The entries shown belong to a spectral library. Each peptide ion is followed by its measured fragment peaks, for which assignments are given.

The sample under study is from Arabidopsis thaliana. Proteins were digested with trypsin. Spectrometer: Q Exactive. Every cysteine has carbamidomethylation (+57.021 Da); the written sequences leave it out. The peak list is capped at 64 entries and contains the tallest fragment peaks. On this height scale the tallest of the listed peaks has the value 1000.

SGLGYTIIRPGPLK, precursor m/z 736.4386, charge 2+
* 315.174:133
* 450.238:119
* 511.324:162 y5
* 561.269:64 b6-H2O
* 579.350:87 y10++
* 607.865:293 y11++
* 653.813:72
* 664.418:147 y12++
* 667.426:206 y6
* 727.435:147 parent-H2O++
* 768.373:164
* 780.512:386 y7
* 893.596:366 y8
* 897.417:201
* 961.555:143 b9
* 994.645:1000 y9
* 1067.520:374
* 1157.710:393 y10
* 1196.560:653
* 1214.729:804 y11
Certainty: near certain, 99%

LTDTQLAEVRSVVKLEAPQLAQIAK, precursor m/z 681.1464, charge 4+
* 332.166:109
* 398.276:125
* 434.764:209 y8++
* 445.267:82
* 452.292:70
* 459.295:68 y4
* 497.231:65
* 516.290:96
* 530.336:122 y5
* 538.281:53
* 559.269:75 b5
* 575.290:147
* 591.338:57
* 617.713:77
* 643.420:135 y6
* 648.621:91
* 660.303:61
* 684.411:103
* 721.769:289 y20+++
* 736.359:66
* 739.698:57
* 756.453:98
* 759.428:80
* 764.438:69
* 784.935:73
* 798.139:401 y22+++
* 836.484:857 y23+++
* 840.913:63
* 864.836:97
* 868.529:1000 y8
* 870.154:483
* 870.162:133 y24+++
* 886.483:75
* 905.480:65
* 939.569:387 y9
* 982.605:215
* 985.550:95
* 1025.602:458 y19++
* 1061.438:87
* 1068.615:289 y10
* 1082.151:346 y20++
* 1182.692:518
* 1198.652:297
* 1300.697:126
* 1309.789:137 y12
Certainty: near certain, 99%